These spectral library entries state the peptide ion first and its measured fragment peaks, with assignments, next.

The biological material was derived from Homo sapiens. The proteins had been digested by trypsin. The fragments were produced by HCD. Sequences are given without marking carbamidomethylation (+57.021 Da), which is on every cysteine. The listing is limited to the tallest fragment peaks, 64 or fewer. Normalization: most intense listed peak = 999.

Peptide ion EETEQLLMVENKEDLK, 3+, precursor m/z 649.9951
129.067 195
129.103 550 y1-H2O
130.051 113
130.087 214 y1-NH3
147.114 369 y1
167.083 222
169.135 161
170.046 128
173.129 119
185.093 114
195.078 296
197.129 116
199.182 232 internal LL-CO
203.104 187
203.123 186
213.088 430
214.156 169
223.072 143
227.176 131 internal LL
231.098 605 a2
240.098 277 internal EQ-H2O
241.083 463 b2-H2O
242.188 154 y2-H2O
258.110 144 internal EQ
260.198 999 y2
324.121 211
341.020 154
342.130 366 b3-H2O
353.184 193
355.237 117 internal QLL
359.030 370
359.157 260 internal TEQ
375.226 158 y3
434.559 119
453.164 418
471.178 121 b4-H2O
487.763 157 y8(2+)
504.272 130 y4
553.287 241 y9(2+)
563.213 162
581.224 160
599.239 122 b5-H2O
609.826 232 y10(2+)
616.258 116
620.401 233
666.370 179 y11(2+)
666.875 202 y11(2+) isotope
694.312 124
712.320 155 b6-H2O
715.333 181
721.888 291 y12-NH3(2+)
746.408 233 y6
845.443 120 y14(2+)
846.382 175
847.372 147
857.443 153 y7-H2O
875.451 496 y7
959.453 237
960.472 116
974.520 547 y8
976.501 125
1072.540 136
1105.567 440 y9
1218.648 200 y10
Reliability: almost certain

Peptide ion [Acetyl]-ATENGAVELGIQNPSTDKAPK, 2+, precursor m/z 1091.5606
129.103 44 y1-H2O
197.093 61 b2-H2O
215.102 59 b2
226.156 63 y2-H2O
243.110 78 internal QN
244.166 365 y2
315.204 101 y3
326.135 149 b3-H2O
327.132 57 internal TEN-H2O
344.146 125 b3
345.142 85 internal TEN
428.179 67
443.299 189 y4
456.173 64
458.190 91 b4
473.202 66
497.200 52 b5-H2O
515.212 999 b5
529.263 83 internal PSTDK
541.227 78
558.326 60 y5
568.237 139 b6-H2O
569.224 164 b6-NH3
572.271 62
586.249 815 b6
600.304 83 internal PSTDKA
667.309 60 b7-H2O
668.293 80 b7-NH3
684.879 56 y13(2+)
685.314 394 b7
701.312 48
714.342 53
749.403 75 y14(2+)
796.352 75 b8-H2O
797.336 60 b8-NH3
798.935 95 y15(2+)
814.360 195 b8
834.454 50 y16(2+)
843.459 473 y8
862.966 89 y17(2+)
919.981 97 y18(2+)
920.484 121 y18(2+) isotope
927.445 87 b9
957.502 272 y9
984.479 126
985.465 46
1012.509 104
1035.042 50 y20(2+)
1035.533 93
1068.539 109 y10-NH3
1082.553 112 parent-H2O(2+)
1083.049 259 parent-NH3(2+)
1085.564 230 y10
1198.646 151 y11
1238.637 49 y12-NH3
1254.642 60
1255.669 617 y12
1368.755 294 y13
1479.787 63 y14-H2O
1480.782 72 y14-NH3
1497.796 458 y14
1596.874 196 y15
1724.928 65 y17
1938.948 84 b19
Reliability: almost certain